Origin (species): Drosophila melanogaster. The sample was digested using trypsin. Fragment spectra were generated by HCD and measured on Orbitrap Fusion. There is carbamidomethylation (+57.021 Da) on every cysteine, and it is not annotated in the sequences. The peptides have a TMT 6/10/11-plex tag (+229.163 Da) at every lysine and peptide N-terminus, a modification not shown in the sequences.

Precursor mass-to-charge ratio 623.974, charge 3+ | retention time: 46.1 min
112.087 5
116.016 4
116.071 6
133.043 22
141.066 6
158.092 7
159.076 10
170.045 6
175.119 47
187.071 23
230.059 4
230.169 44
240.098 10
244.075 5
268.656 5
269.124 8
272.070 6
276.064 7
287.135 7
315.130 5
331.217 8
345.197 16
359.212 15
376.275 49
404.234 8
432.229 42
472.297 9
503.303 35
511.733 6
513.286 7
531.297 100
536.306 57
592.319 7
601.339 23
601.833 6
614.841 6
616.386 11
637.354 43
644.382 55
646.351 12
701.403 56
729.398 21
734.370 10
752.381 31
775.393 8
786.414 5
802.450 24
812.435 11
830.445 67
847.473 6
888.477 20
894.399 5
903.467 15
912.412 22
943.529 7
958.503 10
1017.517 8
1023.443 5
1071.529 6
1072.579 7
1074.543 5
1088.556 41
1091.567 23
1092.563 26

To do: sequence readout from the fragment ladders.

A neutral mass of 1868.900 Da follows from the precursor at m/z 623.974 with charge 3+.

y series (read from the C-terminus; start 19.018, water plus a proton):
y1 376.275: +357.257 = K(+229.16)
y2 536.306: +160.031 = C(+57.02)
y3 637.354: +101.048 = T
y4 752.381: +115.027 = D
y5 912.412: +160.031 = C(+57.02)
What is left from the last y ion to MH+: 957.50 = unidentified residues

From a start of one proton (1.007), the b ions read from the N-terminal end:
b1 345.197: +344.190 = D with the terminal +229.16
b2 432.229: +87.032 = S
b3 531.297: +99.068 = V
b4 644.382: +113.085 = L/I
b5 701.403: +57.021 = G
b6 830.445: +129.042 = E
b7 958.503: +128.058 = Q

The assignment is DSVIGEQCDTCK, and calculation gives its mass as 1868.901 Da. Note that the steps do not separate L from I.

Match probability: 99%
Ion assignments:
* 133.043 = C(cam) immonium
* 159.076 = GE-CO internal
* 187.071 = GE internal
* 230.169 = whole tag
* 268.656 = y2++
* 276.064 = CD internal
* 315.130 = GEQ internal
* 345.197 = b1+
* 376.275 = y1+
* 404.234 = a2+
* 432.229 = b2+
* 503.303 = a3+
* 511.733 = y6-H2O++
* 513.286 = b3-H2O+
* 531.297 = b3+
* 536.306 = y2+
* 616.386 = a4+
* 637.354 = y3+
* 644.382 = b4+
* 701.403 = b5+
* 734.370 = y4-H2O+
* 752.381 = y4+
* 802.450 = a6+
* 812.435 = b6-H2O+
* 830.445 = b6+
* 894.399 = y5-H2O+
* 912.412 = y5+
* 958.503 = b7+
* 1023.443 = y6-NH3+